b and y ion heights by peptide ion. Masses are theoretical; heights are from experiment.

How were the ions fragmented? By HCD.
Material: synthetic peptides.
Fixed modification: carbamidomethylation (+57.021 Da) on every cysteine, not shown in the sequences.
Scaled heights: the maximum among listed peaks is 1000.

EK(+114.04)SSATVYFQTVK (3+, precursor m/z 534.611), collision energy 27
985.54 = 20 [y8]; 980.47 = 30 [b8]; 884.49 = 150 [y7]; 817.41 = 220 [b7]; 785.42 = 1000 [y6];
718.34 = 320 [b6]; 622.36 = 580 [y5]; 617.29 = 110 [b5]; 475.29 = 160 [y4]; 442.75 = 30 [y7(2+)];
393.21 = 160 [y6(2+)]; 372.19 = 40 [b2]; 359.67 = 20 [b6(2+)]; 347.23 = 70 [y3]; 311.68 = 40 [y5(2+)];
246.18 = 30 [y2]; 147.11 = 80 [y1]

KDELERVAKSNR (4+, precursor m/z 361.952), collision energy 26
941.51 = 20 [b8]; 601.34 = 50 [y10(2+)]; 575.33 = 40 [y5]; 536.81 = 570 [y9(2+)]; 535.30 = 20 [b9(2+)];
504.29 = 80 [y4]; 480.27 = 260 [y8(2+)]; 471.26 = 90 [b8(2+)]; 439.57 = 1000 [y11(3+)]; 435.74 = 20 [b7(2+)];
415.75 = 90 [y7(2+)]; 401.23 = 130 [y10(3+)]; 386.20 = 30 [b6(2+)]; 376.19 = 450 [y3]; 373.17 = 20 [b3];
337.70 = 30 [y6(2+)]; 320.52 = 10 [y8(3+)]; 289.16 = 90 [y2]; 288.17 = 20 [y5(2+)]; 277.50 = 40 [y7(3+)];
252.65 = 30 [y4(2+)]; 244.13 = 20 [b2]; 188.60 = 50 [y3(2+)]; 175.12 = 70 [y1]

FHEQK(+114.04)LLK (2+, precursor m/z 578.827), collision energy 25
1010.54 = 310 [b7]; 1009.58 = 40 [y7]; 897.46 = 130 [b6]; 872.52 = 1000 [y6]; 784.37 = 80 [b5];
743.48 = 220 [y5]; 615.42 = 60 [y4]; 542.24 = 70 [b4]; 505.29 = 800 [y7(2+)]; 414.18 = 150 [b3];
373.28 = 40 [y3]; 285.13 = 780 [b2]; 260.20 = 90 [y2]; 147.11 = 230 [y1]

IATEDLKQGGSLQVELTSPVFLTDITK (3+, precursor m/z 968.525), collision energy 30
1463.80 = 205 [y13]; 1341.70 = 159 [b13]; 1334.76 = 250 [y12]; 1221.67 = 659 [y11]; 1213.64 = 205 [b12];
1120.62 = 795 [y10]; 1100.56 = 159 [b11]; 1033.59 = 1000 [y9]; 956.50 = 159 [b9]; 936.54 = 68 [y8];
899.48 = 205 [b8]; 892.48 = 91 [b17(2+)]; 837.47 = 295 [y7]; 785.41 = 182 [b15(2+)]; 771.42 = 159 [b7];
720.89 = 68 [b14(2+)]; 690.40 = 205 [y6]; 671.35 = 386 [b13(2+)]; 643.33 = 159 [b6]; 607.32 = 68 [b12(2+)];
577.32 = 227 [y5]; 530.25 = 182 [b5]; 517.30 = 136 [y9(2+)]; 476.27 = 68 [y4]; 361.24 = 45 [y3];
286.18 = 68 [b3]; 248.16 = 91 [y2]; 185.13 = 318 [b2]; 147.11 = 159 [y1]

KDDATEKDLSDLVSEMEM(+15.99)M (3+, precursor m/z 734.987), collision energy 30
1430.70 = 43 [b13]; 1331.63 = 43 [b12]; 1218.55 = 54 [b11]; 1027.45 = 151 [b18(2+)]; 1016.49 = 65 [b9];
953.93 = 538 [b17(2+)]; 903.41 = 75 [b8]; 889.41 = 409 [b16(2+)]; 823.89 = 753 [b15(2+)]; 788.38 = 86 [b7];
773.25 = 75 [y6]; 759.37 = 204 [b14(2+)]; 715.85 = 548 [b13(2+)]; 666.32 = 387 [b12(2+)]; 660.28 = 108 [b6];
609.78 = 258 [b11(2+)]; 557.18 = 86 [y4]; 552.26 = 86 [b10(2+)]; 531.24 = 65 [b5]; 508.75 = 75 [b9(2+)];
452.21 = 75 [b8(2+)]; 430.19 = 54 [b4]; 426.14 = 151 [y3]; 359.16 = 54 [b3]; 297.09 = 1000 [y2];
244.13 = 75 [b2]; 150.06 = 462 [y1]

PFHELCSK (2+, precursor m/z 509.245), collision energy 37
920.43 = 280 [y7]; 773.36 = 510 [y6]; 636.30 = 630 [y5]; 624.31 = 70 [b5]; 511.23 = 170 [b4];
507.26 = 560 [y4]; 460.72 = 160 [y7(2+)]; 394.18 = 430 [y3]; 392.68 = 30 [b6(2+)]; 387.18 = 1000 [y6(2+)];
382.19 = 150 [b3]; 245.13 = 100 [b2]; 234.14 = 650 [y2]; 147.11 = 510 [y1]

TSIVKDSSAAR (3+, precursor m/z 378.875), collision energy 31
833.45 = 260 [y8]; 734.38 = 640 [y7]; 606.28 = 1000 [y6]; 517.29 = 290 [y10(2+)]; 491.26 = 460 [y5];
473.77 = 110 [y9(2+)]; 417.23 = 290 [y8(2+)]; 404.23 = 170 [y4]; 367.69 = 570 [y7(2+)]; 317.19 = 170 [y3];
246.16 = 90 [y2]; 189.09 = 230 [b2]; 175.12 = 120 [y1]

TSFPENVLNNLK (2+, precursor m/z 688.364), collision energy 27
1187.64 = 60 [y10]; 1040.57 = 880 [y9]; 943.52 = 100 [y8]; 814.48 = 120 [y7]; 775.36 = 10 [b7];
700.44 = 40 [y6]; 601.37 = 170 [y5]; 594.32 = 590 [y10(2+)]; 520.79 = 1000 [y9(2+)]; 488.28 = 80 [y4];
433.21 = 10 [b4]; 374.24 = 30 [y3]; 336.16 = 40 [b3]; 189.09 = 100 [b2]; 147.11 = 40 [y1]

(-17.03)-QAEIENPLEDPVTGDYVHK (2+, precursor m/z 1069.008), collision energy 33
1712.81 = 40 [y15]; 1583.77 = 60 [y14]; 1469.73 = 450 [y13]; 1372.67 = 70 [y12]; 1259.59 = 170 [y11];
1130.55 = 320 [y10]; 1015.52 = 1000 [y9]; 918.47 = 40 [y8]; 878.43 = 30 [b8]; 819.40 = 250 [y7];
765.34 = 40 [b7]; 735.37 = 130 [y13(2+)]; 718.35 = 120 [y6]; 668.29 = 90 [b6]; 661.33 = 40 [y5];
554.25 = 200 [b5]; 546.30 = 170 [y4]; 425.20 = 490 [b4]; 383.24 = 60 [y3]; 312.12 = 290 [b3];
284.17 = 280 [y2]; 183.08 = 80 [b2]; 147.11 = 40 [y1]

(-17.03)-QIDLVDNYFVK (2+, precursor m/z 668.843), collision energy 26
1112.56 = 20 [y9]; 997.54 = 50 [y8]; 944.44 = 100 [b8]; 884.45 = 660 [y7]; 785.38 = 1000 [y6];
781.37 = 10 [b7]; 670.36 = 120 [y5]; 667.33 = 10 [b6]; 556.31 = 50 [y4]; 552.30 = 120 [b5];
499.27 = 30 [y8(2+)]; 453.23 = 450 [b4]; 442.73 = 10 [y7(2+)]; 393.25 = 70 [y3]; 340.15 = 200 [b3];
246.18 = 80 [y2]; 225.12 = 50 [b2]; 147.11 = 130 [y1]

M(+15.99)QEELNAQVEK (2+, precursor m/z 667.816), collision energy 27
1187.59 = 90 [y10]; 1059.53 = 1000 [y9]; 960.41 = 60 [b8]; 930.49 = 740 [y8]; 832.35 = 80 [b7];
801.45 = 520 [y7]; 761.31 = 60 [b6]; 688.36 = 630 [y6]; 647.27 = 110 [b5]; 594.30 = 30 [y10(2+)];
574.32 = 270 [y5]; 534.19 = 300 [b4]; 503.28 = 200 [y4]; 405.14 = 420 [b3]; 375.22 = 290 [y3];
276.16 = 350 [y2]; 276.10 = 860 [b2]; 147.11 = 200 [y1]

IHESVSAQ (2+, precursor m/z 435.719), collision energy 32
724.36 = 90 [b7]; 653.33 = 130 [b6]; 566.29 = 100 [b5]; 467.22 = 180 [b4]; 380.19 = 300 [b3];
251.15 = 440 [b2]; 218.11 = 180 [y2]; 147.08 = 1000 [y1]

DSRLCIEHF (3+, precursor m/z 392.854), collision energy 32
874.41 = 30 [b7]; 818.39 = 20 [y6]; 705.30 = 100 [y5]; 632.28 = 190 [b5]; 545.27 = 320 [y4];
531.26 = 230 [y8(2+)]; 506.24 = 30 [b8(2+)]; 487.75 = 140 [y7(2+)]; 472.25 = 240 [b4]; 432.19 = 410 [y3];
359.17 = 560 [b3]; 353.15 = 30 [y5(2+)]; 303.15 = 1000 [y2]; 273.14 = 20 [y4(2+)]; 203.07 = 60 [b2];
180.09 = 30 [b3(2+)]; 166.09 = 470 [y1]